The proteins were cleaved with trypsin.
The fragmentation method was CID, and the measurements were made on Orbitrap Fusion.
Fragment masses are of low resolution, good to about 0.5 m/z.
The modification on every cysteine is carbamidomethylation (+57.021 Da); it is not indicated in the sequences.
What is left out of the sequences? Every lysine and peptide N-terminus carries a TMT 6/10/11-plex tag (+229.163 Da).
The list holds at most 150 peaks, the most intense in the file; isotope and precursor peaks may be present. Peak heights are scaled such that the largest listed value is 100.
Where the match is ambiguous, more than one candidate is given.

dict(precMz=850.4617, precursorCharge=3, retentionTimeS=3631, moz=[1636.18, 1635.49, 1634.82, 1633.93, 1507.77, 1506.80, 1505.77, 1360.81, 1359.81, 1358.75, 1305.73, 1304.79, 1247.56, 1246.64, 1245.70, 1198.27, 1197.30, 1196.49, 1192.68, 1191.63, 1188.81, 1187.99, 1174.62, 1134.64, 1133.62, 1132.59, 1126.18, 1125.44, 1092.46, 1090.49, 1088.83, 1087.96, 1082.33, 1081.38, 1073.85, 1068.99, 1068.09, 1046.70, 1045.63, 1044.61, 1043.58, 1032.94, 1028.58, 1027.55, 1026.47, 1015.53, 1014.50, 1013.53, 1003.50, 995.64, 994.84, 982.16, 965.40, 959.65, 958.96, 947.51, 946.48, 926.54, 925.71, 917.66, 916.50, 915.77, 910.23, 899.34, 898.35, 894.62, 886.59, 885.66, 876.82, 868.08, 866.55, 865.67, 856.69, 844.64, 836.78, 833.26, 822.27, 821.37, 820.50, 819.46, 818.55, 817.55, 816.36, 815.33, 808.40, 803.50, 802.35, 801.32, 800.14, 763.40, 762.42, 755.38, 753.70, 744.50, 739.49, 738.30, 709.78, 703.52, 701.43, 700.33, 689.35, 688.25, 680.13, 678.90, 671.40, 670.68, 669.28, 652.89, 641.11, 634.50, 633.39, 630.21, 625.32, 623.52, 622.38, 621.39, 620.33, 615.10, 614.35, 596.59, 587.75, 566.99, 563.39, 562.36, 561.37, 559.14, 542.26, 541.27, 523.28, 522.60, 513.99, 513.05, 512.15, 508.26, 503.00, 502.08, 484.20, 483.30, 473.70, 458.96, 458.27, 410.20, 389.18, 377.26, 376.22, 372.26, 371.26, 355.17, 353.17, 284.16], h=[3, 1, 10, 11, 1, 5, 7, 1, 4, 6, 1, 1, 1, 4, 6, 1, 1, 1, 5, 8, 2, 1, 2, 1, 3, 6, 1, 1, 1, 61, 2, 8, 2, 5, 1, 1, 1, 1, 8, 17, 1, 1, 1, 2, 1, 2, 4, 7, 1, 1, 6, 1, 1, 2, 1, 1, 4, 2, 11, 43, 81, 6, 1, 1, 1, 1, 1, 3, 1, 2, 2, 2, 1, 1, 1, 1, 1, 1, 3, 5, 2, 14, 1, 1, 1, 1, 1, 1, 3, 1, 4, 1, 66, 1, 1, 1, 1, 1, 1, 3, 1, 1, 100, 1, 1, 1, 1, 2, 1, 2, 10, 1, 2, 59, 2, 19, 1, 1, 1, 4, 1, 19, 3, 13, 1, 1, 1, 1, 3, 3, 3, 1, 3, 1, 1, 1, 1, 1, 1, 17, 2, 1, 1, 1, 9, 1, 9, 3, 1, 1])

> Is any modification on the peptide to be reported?
None.

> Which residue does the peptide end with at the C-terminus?
K = lysine.

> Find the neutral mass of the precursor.
That works out to 2548.363 Da: (m/z − 1.00728) × 3.

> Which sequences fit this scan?
1. DYIPVEGELLFQPGEAWK | almost certain

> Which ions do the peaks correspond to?
376.22,y(1)
377.26,y(1) isotope
458.96,y(6)^2
562.36,y(2)
563.39,y(2) isotope
566.99,b(8)^2
621.39,b(3)
622.38,b(3) isotope
623.52,b(9)^2
633.39,y(3)
634.50,y(3) isotope
680.13,b(10)^2
753.70,b(11)^2
762.42,y(4)
763.40,y(4) isotope
817.55,b(5) or b(12)^2
819.46,y(5)
820.50,y(5) isotope
885.66,b(14)-H2O^2
916.50,y(6)
917.66,y(6) isotope
946.48,b(6)
947.51,b(6) isotope
1027.55,y(7)-NH3
1028.58,y(7)-NH3 isotope
1044.61,y(7)
1045.63,y(7) isotope
1132.59,b(8)
1133.62,b(8) isotope
1191.63,y(8)
1192.68,y(8) isotope
1245.70,b(9)
1246.64,b(9) isotope
1358.75,b(10)
1359.81,b(10) isotope
1505.77,b(11)
1506.80,b(11) isotope
1633.93,b(12)
1634.82,b(12) isotope

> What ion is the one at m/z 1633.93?
The m/z 1633.93 peak is b(12), meaning the first 12 residues (DYIPVEGELLFQ), charge 1+.

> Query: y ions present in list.
y1, y2, y3, y4, y5, y6, y7 and y8.

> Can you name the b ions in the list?
b3, b6, b8, b9, b10, b11 and b12.